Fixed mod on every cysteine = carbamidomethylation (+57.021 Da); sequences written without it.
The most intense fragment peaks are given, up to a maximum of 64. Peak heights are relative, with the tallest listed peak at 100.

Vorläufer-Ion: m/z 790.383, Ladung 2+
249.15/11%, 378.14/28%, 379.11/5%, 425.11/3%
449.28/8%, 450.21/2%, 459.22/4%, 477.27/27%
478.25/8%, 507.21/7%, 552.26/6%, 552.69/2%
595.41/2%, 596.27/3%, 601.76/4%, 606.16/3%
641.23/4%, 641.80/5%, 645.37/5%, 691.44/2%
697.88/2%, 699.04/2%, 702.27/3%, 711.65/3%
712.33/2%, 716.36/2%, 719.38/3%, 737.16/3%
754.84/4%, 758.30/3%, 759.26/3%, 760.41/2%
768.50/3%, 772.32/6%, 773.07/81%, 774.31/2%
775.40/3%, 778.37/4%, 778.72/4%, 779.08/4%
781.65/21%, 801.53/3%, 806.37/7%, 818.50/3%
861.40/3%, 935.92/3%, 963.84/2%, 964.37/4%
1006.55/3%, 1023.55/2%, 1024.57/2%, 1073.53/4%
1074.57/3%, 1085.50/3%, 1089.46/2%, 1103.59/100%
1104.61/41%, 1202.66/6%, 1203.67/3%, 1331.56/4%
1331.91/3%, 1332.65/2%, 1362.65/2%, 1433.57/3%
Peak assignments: y4 at 507.21, y5 at 606.16, y6 at 719.38, y7 at 806.37, y9 at 1006.55, y10 at 1103.59, y10(2+) at 552.26, y11 at 1202.66, y12 at 1331.56, b2 at 249.15, b3 at 378.14, b4 at 477.27, b6 at 645.37, b8 at 861.40, b10 at 1073.53, b12 at 1362.65, b13 at 1433.57, y6-NH3 at 702.27, y10-H2O at 1085.50, b4-H2O at 459.22, a4 at 449.28, precursor-H2O(2+) at 781.65, b3+i at 379.11, b4+i at 478.25, b10+i at 1074.57, y10+i at 1104.61, y11+i at 1203.67
Best match: TFEVPAESLVCEAK (very high)
Chemical formula: C69H110N16O24S
Theoretical neutral mass: 1578.7600 Da
Explained intensity: 63%
Bonds covered: 11 of 13
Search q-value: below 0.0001
From protein: glycine--tRNA ligase (AB1Y20_018884, A0AB34JPR1)
Location: 445-458
Organism: Prymnesium parvum
Order not fixed by the main ion series: T1-F2, C11-E12

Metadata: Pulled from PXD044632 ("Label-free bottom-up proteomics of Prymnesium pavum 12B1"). Sampled organism(s): Prymnesium parvum. The sample: strain: 12B1; material: lyophilized cell pellet; extract: tryptic peptides (urea/SDS lysate). Proteolysis was carried out with trypsin. The measurements used Orbitrap Fusion as the mass spectrometer and CID for fragmentation. Fragment tolerance: 0.5 m/z.